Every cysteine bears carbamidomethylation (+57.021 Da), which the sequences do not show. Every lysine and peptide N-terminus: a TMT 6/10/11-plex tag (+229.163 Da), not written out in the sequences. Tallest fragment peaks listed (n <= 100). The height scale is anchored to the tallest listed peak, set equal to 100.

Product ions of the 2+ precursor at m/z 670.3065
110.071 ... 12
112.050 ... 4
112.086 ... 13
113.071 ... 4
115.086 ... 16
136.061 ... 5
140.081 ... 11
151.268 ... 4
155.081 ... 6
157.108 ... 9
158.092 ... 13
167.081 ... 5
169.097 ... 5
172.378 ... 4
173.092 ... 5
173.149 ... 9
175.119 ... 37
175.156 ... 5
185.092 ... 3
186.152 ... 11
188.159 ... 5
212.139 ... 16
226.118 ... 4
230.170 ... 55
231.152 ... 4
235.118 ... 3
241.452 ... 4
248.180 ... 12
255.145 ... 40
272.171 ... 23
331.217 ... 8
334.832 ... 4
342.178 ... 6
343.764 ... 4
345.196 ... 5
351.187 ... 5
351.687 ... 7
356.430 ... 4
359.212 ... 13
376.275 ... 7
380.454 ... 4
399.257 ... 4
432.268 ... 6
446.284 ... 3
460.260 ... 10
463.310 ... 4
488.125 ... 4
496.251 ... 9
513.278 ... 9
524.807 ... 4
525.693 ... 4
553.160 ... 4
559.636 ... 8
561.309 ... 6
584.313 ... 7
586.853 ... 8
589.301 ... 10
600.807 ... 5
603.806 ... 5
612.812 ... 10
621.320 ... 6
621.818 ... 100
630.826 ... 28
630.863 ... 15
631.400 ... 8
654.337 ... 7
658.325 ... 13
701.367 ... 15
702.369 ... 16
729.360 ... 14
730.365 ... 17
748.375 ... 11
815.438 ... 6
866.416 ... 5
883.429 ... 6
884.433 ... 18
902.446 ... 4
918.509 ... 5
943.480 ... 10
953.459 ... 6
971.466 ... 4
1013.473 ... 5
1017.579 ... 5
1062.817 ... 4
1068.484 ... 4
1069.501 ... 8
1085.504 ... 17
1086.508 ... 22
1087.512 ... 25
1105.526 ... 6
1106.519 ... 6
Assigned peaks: 112.086 Imm-R-NH3; 157.108 y1-H2O; 158.092 y1-NH3; 175.119 y1; 226.118 int APG; 230.170 intact tag; 255.145 y2-NH3; 272.171 y2; 331.217 a1; 342.178 y3-NH3; 359.212 b1; 432.268 a2; 460.260 b2; 496.251 y5-NH3; 513.278 y5; 561.309 a3; 584.313 y6; 589.301 b3; 621.320 precursor-H3PO4²⁺; 658.325 b4-H3PO4; 729.360 b5-H3PO4; 883.429 b7-H3PO4
ID: ETES(ph)APGSPR
Est. probability: 0.99
Chemical formula: C49[13C]4H88N14[15N]O23P | Theoretical neutral mass: 1338.6020 Da | Share of listed intensity explained: 34% | Bond coverage: 7 of 9 | Source protein: La-related protein 1 (LARP1, Q6PKG0) | Position in protein: 514-523 | Species: Homo sapiens | Measured neutral mass: 1338.598 Da | Order not fixed by the main ion series: P6-S8

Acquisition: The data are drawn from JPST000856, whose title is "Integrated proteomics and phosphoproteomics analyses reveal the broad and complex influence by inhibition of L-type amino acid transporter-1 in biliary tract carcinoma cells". The sample was taken from Homo sapiens. Experimental condition: strain: KKU-055; material: biliary tract cancer cells; extract: IMAC phosphopeptide enrichment. enzyme=trypsin. Instrument = Q Exactive.